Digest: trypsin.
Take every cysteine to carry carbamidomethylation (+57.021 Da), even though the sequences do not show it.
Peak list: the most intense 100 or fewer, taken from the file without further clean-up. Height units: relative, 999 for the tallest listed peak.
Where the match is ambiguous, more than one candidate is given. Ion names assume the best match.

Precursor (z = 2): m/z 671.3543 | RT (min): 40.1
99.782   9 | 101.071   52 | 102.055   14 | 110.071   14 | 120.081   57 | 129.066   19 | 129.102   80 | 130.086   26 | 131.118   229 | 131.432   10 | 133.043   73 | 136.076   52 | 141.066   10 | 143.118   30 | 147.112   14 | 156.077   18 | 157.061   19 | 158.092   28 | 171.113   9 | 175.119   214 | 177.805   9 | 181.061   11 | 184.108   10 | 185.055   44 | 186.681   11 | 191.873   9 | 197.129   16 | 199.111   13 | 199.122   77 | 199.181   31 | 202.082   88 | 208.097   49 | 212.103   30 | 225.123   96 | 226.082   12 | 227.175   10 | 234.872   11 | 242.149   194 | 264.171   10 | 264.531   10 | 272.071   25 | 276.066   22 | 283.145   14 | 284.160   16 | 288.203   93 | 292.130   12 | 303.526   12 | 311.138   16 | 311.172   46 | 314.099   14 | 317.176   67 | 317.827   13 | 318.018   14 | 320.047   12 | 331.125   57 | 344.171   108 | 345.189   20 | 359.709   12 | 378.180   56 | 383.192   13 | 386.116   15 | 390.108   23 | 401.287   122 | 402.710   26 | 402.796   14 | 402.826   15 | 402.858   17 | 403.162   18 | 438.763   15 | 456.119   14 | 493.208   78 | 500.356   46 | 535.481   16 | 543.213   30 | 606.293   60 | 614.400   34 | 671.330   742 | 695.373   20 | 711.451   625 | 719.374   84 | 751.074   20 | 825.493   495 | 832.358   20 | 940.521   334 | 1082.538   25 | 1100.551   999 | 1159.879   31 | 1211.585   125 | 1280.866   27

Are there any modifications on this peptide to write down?
No reportable modification.

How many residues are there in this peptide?
The peptide has 11 residues.

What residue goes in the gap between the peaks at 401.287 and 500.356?
That is a gap of 99.069, so it matches valine (V) (residue mass 99.068).

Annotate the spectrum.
[(101.07, "Imm-Q"), (133.04, "Imm-C(cam)"), (158.09, "y1-17"), (175.12, "y1"), (184.11, "internal-NP-28"), (199.18, "internal-IL-28"), (212.10, "internal-NP"), (225.12, "b2-17"), (227.18, "internal-IL"), (242.15, "b2"), (276.07, "internal-CD"), (288.20, "y2"), (311.17, "internal-PNV"), (390.11, "internal-CDN"), (401.29, "y3"), (500.36, "y4"), (606.29, "y10-17^2"), (614.40, "y5"), (711.45, "y6"), (825.49, "y7"), (940.52, "y8"), (1082.54, "y9-18"), (1100.55, "y9"), (1211.59, "y10-17")]

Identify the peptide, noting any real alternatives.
{"LQCDNPNVILR": "99%"}

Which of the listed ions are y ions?
y1, y2, y3, y4, y5, y6, y7, y8 and y9.

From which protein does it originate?
Hepatocyte growth factor-regulated tyrosine kinase substrate (A0A3Q0KJA8), residues 54 to 64.

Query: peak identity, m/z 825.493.
You are looking at y7 at m/z 825.493, which corresponds to the last 7 residues (NPNVILR), charge 1+.